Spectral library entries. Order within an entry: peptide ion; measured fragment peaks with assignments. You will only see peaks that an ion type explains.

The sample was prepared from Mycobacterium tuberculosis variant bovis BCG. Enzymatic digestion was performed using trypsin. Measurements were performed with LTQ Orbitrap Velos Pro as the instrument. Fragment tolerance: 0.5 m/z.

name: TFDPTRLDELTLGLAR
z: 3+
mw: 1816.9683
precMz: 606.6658
mass: [221.1,246.2,249.1,359.3,364.2,416.3,417.3,529.4,530.4,538.5,595.0,630.4,631.5,636.5,645.5,679.7,693.1,702.1,719.1,728.2,730.6,743.5,776.7,785.7,1075.6,1188.7]
RelativeIntensity: [11,2,7,3,8,41,7,17,6,4,16,16,6,16,17,2,28,25,7,40,7,2,18,100,2,2]
assignment: ["a2","y2","b2","y3","b3","y4","y4 isotope","y5","y5 isotope","b9++","b10++","y6","y6 isotope","b11-H2O++","b11++","y12++","b12-H2O++","b12++","y13-H2O++","y13++","b13++","y7","y14-H2O++","y14++","b9","b10"]
How sure: firm, 99%

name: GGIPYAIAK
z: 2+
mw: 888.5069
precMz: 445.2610
mass: [218.1,228.1,331.7,388.2,662.4,663.4,672.4,743.5]
RelativeIntensity: [1,18,29,5,100,3,3,1]
assignment: ["y2","b3","y6++","y7++","y6","y6 isotope","b7","b8"]
How sure: firm, 99%

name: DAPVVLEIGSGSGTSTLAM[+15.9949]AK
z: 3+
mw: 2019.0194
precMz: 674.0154
mass: [365.1,436.1,549.4,595.3,642.5,648.8,650.5,713.3,828.4,837.4,917.6]
RelativeIntensity: [41,64,39,53,55,64,38,92,30,60,100]
assignment: ["y3","y4","y5","b6","b14++","y14++","y6","y15++","b18++","b8","y19++"]
How sure: firm, 99%

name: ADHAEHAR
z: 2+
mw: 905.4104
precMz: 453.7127
mass: [175.1,246.2,324.1,360.8,383.3,384.3,395.1,418.2,444.8,512.4,583.3,584.3,661.3,662.4,703.4,732.3]
RelativeIntensity: [7,7,19,100,20,4,7,11,98,21,35,12,10,3,3,5]
assignment: ["y1","y2","b3","y6++","y3","y3 isotope","b4","y7++","p-H2O++","y4","y5","y5 isotope","b6","b6 isotope","y6-NH3","b7"]
How sure: firm, 99%

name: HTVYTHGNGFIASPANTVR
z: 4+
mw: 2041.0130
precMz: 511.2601
mass: [329.3,372.8,375.3,433.7,462.8,489.2,490.4,558.0,560.4,561.3,614.5,650.0,657.4,658.4,684.6,693.6,744.4,745.5,815.5]
RelativeIntensity: [74,20,5,25,44,60,6,32,20,4,66,100,59,21,47,99,12,4,4]
assignment: ["y6++","y7++","y3","b12+++","b13+++","y4","y4 isotope","b10++ or y11-H2O++","y5","y5 isotope","b11++","b12++","y6","y6 isotope","b13-H2O++","b13++","y7","y7 isotope","y8"]
How sure: firm, 99%